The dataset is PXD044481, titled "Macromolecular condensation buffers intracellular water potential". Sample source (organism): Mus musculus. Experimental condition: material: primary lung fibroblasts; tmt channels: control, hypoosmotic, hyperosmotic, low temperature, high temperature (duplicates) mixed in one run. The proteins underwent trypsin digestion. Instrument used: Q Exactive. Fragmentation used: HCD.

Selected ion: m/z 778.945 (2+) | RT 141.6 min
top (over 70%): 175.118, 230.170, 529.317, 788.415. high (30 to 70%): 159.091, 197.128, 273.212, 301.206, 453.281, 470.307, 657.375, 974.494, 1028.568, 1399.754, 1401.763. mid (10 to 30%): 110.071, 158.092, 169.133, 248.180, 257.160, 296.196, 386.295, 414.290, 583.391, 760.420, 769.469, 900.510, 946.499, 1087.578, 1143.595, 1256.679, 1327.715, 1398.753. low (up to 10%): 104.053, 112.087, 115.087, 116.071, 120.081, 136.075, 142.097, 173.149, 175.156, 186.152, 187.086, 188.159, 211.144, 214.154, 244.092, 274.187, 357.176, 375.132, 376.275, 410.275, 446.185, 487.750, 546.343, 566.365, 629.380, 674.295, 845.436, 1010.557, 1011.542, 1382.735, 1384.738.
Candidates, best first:
1) [TMT6plex]-AIDQMWLPVVR | firm, 99%
Modified residues: a TMT 6/10/11-plex tag on the N-terminus
Calculated mass: 1555.8748 Da
Backbone bonds with an ion: 9 of 10
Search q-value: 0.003
Protein: Phosphoglycerate mutase 1 (Pgam1, Q9DBJ1)
Measured neutral mass: 1555.875 Da
Marked peaks: imm(M) at 104.053, imm(R-NH3) at 112.087, y1-NH3 at 158.092, imm(W) at 159.091, PV-CO internal at 169.133, y1 at 175.118, PV internal at 197.128, LP internal at 211.144, tag ion at 230.170, DQ internal at 244.092, y2-NH3 at 257.160, a1 at 273.212, y2 at 274.187, PVV internal at 296.196, b1 at 301.206, IDQ internal at 357.176, DQM internal at 375.132, a2 at 386.295, b2 at 414.290, QMW internal at 446.185, y4-NH3 at 453.281, y4 at 470.307, b3 at 529.317, y5-NH3 at 566.365, y5 at 583.391, a4 at 629.380, b4 at 657.375, a5 at 760.420, y6 at 769.469, b5 at 788.415, y7 at 900.510, a6 at 946.499, b6 at 974.494, y8-NH3 at 1011.542, y8 at 1028.568, b7 at 1087.578, y9 at 1143.595, y10 at 1256.679